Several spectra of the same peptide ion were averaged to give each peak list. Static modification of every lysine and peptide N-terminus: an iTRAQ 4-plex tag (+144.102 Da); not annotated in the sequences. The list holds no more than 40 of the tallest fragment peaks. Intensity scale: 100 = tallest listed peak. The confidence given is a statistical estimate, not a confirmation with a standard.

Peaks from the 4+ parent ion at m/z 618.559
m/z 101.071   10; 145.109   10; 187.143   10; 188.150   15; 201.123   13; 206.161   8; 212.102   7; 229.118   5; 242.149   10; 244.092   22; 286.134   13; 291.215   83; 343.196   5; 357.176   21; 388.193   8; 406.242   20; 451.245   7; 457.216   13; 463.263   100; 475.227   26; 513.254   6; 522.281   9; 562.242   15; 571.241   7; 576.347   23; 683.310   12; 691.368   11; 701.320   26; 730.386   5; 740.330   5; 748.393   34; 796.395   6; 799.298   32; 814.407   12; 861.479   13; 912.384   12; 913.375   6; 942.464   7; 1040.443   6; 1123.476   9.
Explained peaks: 291.215 = y1 +K | 406.242 = y2 +D | 463.263 = y3 +G | 576.347 = y4 +L | 691.368 = y5 +D | 748.393 = y6 +G | 861.479 = y7 +L | 799.298 = b6 | 912.384 = b7 +L | 1040.443 = b8 +Q | 730.386 = y6-H2O | 388.193 = b3-H2O | 475.227 = b4-H3PO4 | 701.320 = b6-H3PO4 | 814.407 = b7-H3PO4 | 942.464 = b8-H3PO4 | 1123.476 = b9-H2O | 201.123 = DI-CO internal | 229.118 = DI internal | 242.149 = LQ internal | 244.092 = QD internal | 286.134 = LGD internal | 343.196 = LQT internal | 357.176 = LQD internal | 101.071 = immonium Q | 145.109 = cleaved tag | 913.375 = b7 13C
First choice: SSSS[Phospho]PELQTLQDILGDLGDK, 45% / SSS[Phospho]SPELQTLQDILGDLGDK, 25% / SS[Phospho]SSPELQTLQDILGDLGDK, 20% / S[Phospho]SSSPELQTLQDILGDLGDK, 10%
The fragments leave the site open.
Protein: Tuberin (Tsc2, Q61037) | Protein positions: 1386-1405 | Taxon: Mus musculus

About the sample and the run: Sample: Mus musculus. The technique used to fragment the peptides was HCD.